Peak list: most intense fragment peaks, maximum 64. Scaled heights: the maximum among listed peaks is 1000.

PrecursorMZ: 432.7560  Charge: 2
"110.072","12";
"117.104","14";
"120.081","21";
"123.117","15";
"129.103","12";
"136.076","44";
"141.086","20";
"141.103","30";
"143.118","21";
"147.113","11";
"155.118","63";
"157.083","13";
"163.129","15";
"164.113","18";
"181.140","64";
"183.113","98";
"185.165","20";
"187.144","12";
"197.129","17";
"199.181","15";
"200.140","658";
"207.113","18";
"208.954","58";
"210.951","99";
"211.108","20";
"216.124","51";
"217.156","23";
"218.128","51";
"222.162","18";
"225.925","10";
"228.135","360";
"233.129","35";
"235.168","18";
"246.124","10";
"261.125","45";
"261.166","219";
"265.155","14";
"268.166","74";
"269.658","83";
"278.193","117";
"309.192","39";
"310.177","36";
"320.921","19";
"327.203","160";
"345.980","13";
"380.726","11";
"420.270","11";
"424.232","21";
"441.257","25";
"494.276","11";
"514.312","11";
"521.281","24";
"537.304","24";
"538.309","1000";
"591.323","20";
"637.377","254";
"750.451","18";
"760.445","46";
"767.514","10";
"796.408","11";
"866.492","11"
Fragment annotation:
y1 +R(+6.02): 181.140
y4 +M(+15.99)PL: 538.309
y4^2+: 269.658
y5 +V: 637.377
y6 +L: 750.451
b2 +NL: 228.135
b3 +V: 327.203
y1-H2O: 163.129
y1-NH3: 164.113
y4-NH3: 521.281
b2-NH3: 211.108
b3-H2O: 309.192
b3-NH3: 310.177
a2: 200.140
Best hit: NLVM(+15.99)PLR(+6.02), leaning; or NLVPM(+15.99)LR(+6.02), doubtful
The order of two neighbouring residues is in doubt.

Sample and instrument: The sample comes from Homo sapiens. Quantitative proteomic characterization of stomach (gastric) cancer cell lines using a SILAC-labelled reference proteome as an internal standard. Several gastric cancer cell lines (SNU-1, SNU-5, SNU-16, MKN-45, MKN-74) were analysed with replicates and peptide fractionation. Recorded for this sample: strain: MKN-74; material: cells; health: stomach cancer; fraction: fraction 7. Digestion protease: trypsin. MS instrument: Q Exactive | fragmentation: HCD.